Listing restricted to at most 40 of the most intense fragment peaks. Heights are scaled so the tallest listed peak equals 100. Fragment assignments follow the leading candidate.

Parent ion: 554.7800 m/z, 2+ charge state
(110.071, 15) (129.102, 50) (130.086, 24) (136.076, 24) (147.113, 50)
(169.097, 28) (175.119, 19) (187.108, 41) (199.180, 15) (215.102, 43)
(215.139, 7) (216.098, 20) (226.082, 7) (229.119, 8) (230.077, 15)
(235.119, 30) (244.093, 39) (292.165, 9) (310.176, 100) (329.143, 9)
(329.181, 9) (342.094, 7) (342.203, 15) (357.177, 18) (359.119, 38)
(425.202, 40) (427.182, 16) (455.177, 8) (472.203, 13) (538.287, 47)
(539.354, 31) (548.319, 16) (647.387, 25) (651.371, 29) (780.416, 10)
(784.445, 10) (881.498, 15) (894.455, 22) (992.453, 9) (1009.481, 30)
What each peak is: nothing assigned
Peptide: unidentified
Measured neutral mass: 1107.545 Da

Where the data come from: Derived from Homo sapiens. Sample conditions: clinical group: histologically normal; time: adult; material: heart; extract: basic reversed-phase peptide fractionation; method: basic reversed-phase fractionation, LTQ Orbitrap Elite; fraction: 06. Digestion: trypsin. The experiment used HCD for fragmentation.